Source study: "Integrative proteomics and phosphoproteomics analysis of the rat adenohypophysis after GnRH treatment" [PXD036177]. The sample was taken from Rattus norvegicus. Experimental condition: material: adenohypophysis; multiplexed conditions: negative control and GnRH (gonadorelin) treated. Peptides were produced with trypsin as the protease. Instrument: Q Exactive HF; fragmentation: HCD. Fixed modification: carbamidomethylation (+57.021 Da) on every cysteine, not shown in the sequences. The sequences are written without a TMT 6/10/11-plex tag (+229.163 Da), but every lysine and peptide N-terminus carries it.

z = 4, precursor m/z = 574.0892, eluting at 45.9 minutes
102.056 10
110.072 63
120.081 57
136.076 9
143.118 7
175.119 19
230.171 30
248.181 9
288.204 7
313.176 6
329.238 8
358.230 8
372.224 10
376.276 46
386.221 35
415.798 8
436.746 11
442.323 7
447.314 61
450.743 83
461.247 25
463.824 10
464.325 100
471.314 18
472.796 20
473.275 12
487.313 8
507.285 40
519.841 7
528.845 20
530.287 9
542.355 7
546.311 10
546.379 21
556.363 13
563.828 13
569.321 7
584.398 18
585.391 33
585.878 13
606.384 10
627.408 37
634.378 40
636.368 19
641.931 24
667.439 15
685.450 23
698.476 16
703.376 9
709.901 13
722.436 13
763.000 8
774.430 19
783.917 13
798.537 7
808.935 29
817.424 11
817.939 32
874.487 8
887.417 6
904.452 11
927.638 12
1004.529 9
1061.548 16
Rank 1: IDEKPETFESLVAK
How sure: 0.99
Modified residues: only the fixed ones | Theoretical neutral mass: 2292.3185 Da | Precursor mass error: +4.0 ppm | Bonds covered: 8 of 13 | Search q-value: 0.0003 | Species: Rattus norvegicus | Residues the ladder does not order: I1-K4, P5-T7
Labelled peaks: 376.276 -> y1; 447.314 -> y2; 546.379 -> y3; 472.796 -> b4++; 636.368 -> b7++; 709.901 -> b8++; 774.430 -> b9++; 817.939 -> b10++; 874.487 -> b11++; 569.321 -> b3-H2O; 808.935 -> b10-H2O++; 102.056 -> Imm-E; 120.081 -> Imm-F; 230.171 -> cleaved tag